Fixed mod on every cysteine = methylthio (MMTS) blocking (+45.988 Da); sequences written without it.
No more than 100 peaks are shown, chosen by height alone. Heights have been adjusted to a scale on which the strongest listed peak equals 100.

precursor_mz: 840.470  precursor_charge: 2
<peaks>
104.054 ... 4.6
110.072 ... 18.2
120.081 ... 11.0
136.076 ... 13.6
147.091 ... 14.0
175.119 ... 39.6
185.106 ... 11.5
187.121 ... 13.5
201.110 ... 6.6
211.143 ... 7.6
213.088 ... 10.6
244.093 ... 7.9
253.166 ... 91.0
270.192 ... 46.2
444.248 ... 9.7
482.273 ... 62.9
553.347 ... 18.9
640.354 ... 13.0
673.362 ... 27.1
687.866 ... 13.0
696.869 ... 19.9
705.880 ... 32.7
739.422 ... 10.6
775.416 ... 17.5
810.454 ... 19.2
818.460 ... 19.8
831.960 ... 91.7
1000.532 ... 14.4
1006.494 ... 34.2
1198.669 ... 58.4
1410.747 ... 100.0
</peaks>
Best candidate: IRPDVVNFVHTNLR
P(correct): 0.99
Mods: none; Formula: C75H122N24O20; Monoisotopic mass: 1678.9267 Da; Matched intensity: 76%; Bonds covered: 7 of 13; Observed mass: 1678.925 Da
Fragment assignments: y12 at 1410.747, precursor-17^2+ at 831.960, b2-17 at 253.166, b4 at 482.273, y10 at 1198.669, b2 at 270.192, y1 at 175.119, y12^2+ at 705.880, b12^2+ at 696.869, immonium H at 110.072, y13-17^2+ at 775.416, y8 at 1000.532, y5 at 640.354, b12-18^2+ at 687.866, immonium F at 120.081, y6 at 739.422, internal-PD at 213.088

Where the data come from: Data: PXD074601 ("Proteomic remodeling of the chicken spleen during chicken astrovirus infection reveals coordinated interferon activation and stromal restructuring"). Organism of origin: Gallus gallus. Sample conditions: strain: specific-pathogen-free White Leghorn; material: spleen; time: 4 days post-infection. The digesting enzyme was trypsin. Mass spectrometer: Q Exactive.